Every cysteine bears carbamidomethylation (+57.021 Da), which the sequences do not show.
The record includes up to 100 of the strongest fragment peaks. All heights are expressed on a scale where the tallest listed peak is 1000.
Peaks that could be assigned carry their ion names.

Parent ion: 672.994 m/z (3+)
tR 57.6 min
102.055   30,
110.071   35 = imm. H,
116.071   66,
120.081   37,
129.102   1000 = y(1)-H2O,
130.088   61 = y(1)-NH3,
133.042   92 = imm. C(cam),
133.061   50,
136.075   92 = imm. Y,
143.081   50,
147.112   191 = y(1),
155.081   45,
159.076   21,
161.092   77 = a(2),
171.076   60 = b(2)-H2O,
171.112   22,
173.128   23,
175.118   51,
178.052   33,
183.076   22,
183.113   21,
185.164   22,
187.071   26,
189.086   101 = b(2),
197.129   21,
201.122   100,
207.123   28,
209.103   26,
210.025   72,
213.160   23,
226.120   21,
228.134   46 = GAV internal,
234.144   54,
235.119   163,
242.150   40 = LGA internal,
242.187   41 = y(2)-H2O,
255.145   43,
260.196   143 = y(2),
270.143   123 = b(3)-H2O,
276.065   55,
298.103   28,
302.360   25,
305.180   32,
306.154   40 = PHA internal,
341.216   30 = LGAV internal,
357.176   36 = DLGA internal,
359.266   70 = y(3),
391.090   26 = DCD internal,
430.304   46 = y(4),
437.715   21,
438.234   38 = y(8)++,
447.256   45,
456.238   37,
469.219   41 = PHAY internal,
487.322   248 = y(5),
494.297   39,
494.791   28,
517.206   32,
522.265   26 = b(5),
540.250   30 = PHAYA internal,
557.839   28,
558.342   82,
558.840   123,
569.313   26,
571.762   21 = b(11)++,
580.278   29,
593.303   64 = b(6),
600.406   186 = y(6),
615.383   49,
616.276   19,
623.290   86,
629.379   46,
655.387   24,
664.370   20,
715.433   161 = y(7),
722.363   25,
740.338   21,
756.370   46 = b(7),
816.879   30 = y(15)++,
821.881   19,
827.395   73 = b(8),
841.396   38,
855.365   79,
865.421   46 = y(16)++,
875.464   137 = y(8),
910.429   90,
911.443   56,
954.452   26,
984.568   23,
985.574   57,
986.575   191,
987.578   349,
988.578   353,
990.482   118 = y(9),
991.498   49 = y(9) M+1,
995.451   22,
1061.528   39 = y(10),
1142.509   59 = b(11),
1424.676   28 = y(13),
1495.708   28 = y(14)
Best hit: STVPHAYAT[+27.9949]ADCDLGAVLK
Est. probability: 0.85
Mods: formylation on T9
Taxon: Mus musculus
Order not fixed by the main ion series: S1-T2

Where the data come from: Species in the dataset: Mus musculus and Rattus norvegicus. The sample: material: brain plasma membrane-enriched fraction; genotype: TRPC1 knockout; treatment: affinity purification with anti-TRPC1 antibodies (1A+1B); extract: solubilised in ComplexioLyte CL-91. The digest was prepared with trypsin.